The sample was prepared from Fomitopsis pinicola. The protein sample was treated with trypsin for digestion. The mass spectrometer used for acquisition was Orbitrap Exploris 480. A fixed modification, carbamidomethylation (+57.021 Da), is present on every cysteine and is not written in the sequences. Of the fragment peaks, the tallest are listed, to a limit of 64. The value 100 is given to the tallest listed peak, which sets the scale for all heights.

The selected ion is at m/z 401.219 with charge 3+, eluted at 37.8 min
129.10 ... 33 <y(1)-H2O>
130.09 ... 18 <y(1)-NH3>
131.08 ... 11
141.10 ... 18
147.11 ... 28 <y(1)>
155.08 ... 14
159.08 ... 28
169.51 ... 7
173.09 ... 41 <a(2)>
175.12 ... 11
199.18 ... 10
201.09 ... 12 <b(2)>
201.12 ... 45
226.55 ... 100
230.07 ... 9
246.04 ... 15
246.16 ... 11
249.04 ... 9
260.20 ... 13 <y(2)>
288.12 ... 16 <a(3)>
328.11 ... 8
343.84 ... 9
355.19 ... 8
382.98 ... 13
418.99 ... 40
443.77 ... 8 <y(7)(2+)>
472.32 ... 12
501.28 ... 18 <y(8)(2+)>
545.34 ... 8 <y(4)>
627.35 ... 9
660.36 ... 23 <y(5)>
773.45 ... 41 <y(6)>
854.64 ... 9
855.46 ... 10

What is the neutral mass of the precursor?
Taking the proton mass 1.00728 off the m/z and then multiplying by 3 gives 1200.635 Da.

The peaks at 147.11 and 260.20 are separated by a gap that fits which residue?
The difference is 113.09, which corresponds to leucine or isoleucine (L/I), residue mass 113.08.

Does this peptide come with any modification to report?
None to report.

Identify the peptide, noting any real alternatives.
1) AEDILDRELK 0.99

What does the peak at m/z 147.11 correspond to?
That's y(1) at m/z 147.11, in other words the last residue (K), charge 1+.

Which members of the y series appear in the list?
y1, y2, y4, y5, y6, y7 and y8.